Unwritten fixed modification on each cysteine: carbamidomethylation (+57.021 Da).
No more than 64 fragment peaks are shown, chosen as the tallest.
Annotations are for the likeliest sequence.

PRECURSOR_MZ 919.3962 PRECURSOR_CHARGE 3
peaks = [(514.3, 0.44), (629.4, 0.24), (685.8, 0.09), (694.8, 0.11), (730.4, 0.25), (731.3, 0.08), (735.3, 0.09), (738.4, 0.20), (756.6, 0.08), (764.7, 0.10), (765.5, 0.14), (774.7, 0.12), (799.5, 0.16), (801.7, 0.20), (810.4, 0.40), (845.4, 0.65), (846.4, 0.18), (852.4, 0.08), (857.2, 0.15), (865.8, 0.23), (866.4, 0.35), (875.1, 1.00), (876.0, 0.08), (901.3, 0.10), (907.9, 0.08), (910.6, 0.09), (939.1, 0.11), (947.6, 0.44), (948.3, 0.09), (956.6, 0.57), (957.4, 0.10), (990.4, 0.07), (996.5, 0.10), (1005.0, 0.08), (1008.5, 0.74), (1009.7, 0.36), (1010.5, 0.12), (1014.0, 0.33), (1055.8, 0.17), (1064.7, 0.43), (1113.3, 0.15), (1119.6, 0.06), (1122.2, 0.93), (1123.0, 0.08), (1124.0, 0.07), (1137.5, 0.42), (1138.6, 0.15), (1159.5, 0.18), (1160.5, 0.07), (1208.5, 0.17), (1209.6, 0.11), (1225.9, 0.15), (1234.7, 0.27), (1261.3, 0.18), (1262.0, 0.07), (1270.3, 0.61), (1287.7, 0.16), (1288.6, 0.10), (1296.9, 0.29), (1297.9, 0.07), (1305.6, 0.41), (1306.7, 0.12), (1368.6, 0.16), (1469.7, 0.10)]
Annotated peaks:
514.3  y5
629.4  y6
685.8  b13-H2O^2+
694.8  b13^2+
730.4  y7
731.3  y7 M+1
735.3  y13^2+
738.4  b7
774.7  b14^2+
799.5  y14^2+
810.4  b15^2+
845.4  y8
846.4  y8 M+1
852.4  b8
875.1  b16^2+
947.6  b17-H2O^2+
956.6  b17^2+
990.4  y9-H2O
996.5  b10
1005.0  b18-H2O^2+
1008.5  y9
1009.7  y9 M+1
1014.0  b18^2+
1064.7  b19^2+
1119.6  y10-H2O
1122.2  b20^2+
1137.5  y10
1138.6  y10 M+1
1159.5  b11
1160.5  b11 M+1
1208.5  y11
1209.6  y11 M+1
1234.7  b22^2+
1261.3  b23-H2O^2+
1270.3  b23^2+
1287.7  b12
1288.6  b12 M+1
1305.6  b24^2+
1368.6  y12
1469.7  y13
Candidate sequences:
#1 DDTGHVINSGYQTCAEYDTDPQAAK (high, 99%)
Formula: C114H170N32O46S
Theoretical neutral mass: 2755.1668 Da
Bonds covered: 16 of 24
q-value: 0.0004
Neutral mass: 2755.167 Da
Residues whose order the peaks leave open: D1-I7, S9-G10, P21-Q22

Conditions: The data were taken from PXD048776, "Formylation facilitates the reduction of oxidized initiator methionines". organism=Escherichia coli. Sample details: method: C18 nanoLC, Orbitrap Fusion Lumos, positive mode, DDA CID. Proteins were digested with trypsin. Tandem mass spectra were obtained by CID. Fragment masses are of low resolution, good to about 0.5 m/z.